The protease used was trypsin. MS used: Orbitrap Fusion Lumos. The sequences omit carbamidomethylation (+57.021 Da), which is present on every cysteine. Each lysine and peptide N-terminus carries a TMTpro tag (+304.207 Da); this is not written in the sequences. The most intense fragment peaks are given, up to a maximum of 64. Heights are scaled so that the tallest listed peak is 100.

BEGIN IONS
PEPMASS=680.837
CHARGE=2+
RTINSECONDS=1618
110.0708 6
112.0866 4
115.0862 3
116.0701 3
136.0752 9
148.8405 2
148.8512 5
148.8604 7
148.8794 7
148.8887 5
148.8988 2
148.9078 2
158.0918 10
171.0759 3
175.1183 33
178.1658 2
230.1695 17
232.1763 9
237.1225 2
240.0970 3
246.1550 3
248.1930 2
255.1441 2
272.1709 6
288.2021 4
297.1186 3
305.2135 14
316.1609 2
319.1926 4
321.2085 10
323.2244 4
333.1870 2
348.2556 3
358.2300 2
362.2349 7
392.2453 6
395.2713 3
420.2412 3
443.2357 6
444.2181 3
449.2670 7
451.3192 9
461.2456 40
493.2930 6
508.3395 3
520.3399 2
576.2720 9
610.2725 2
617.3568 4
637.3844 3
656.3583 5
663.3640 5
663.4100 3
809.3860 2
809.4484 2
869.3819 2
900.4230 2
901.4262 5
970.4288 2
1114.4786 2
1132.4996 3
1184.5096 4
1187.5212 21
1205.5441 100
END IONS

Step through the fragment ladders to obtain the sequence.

The precursor appears at m/z 680.837 with charge 2+; its neutral mass is 1359.659 Da.

y series read C-terminus first; origin at water plus a proton (19.018):
y1 175.1183: +156.1005 = R
y2 246.1550: +71.0367 = A
y3 333.1870: +87.0320 = S
y4 461.2456: +128.0586 = Q
y5 576.2720: +115.0264 = D
Remainder from the last y ion to MH+: 784.39 = unidentified residues

Starting from a proton (1.007), the b series reads from the N-terminus:
b1 392.2453: +391.2380 = S with the terminal +304.21
b2 493.2930: +101.0477 = T
b3 656.3583: +163.0653 = Y
b5 900.4230: +244.0647 = a gap, perhaps D + E

Joining the ladders at b 656.3583 and y 576.2720: 129.04 = E

Peptide match STYEDQSAR; calc. mass 1359.659 Da.

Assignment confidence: 99%
Annotated peaks: 461.2456 -> y4; 175.1183 -> y1; 305.2135 -> cleaved tag; 158.0918 -> y1-NH3; 136.0752 -> imm. Y; 576.2720 -> y5; 392.2453 -> b1; 493.2930 -> b2; 443.2357 -> y4-H2O; 656.3583 -> b3; 112.0866 -> imm. R-NH3; 246.1550 -> y2; 444.2181 -> y4-NH3; 900.4230 -> b5; 316.1609 -> y3-NH3; 333.1870 -> y3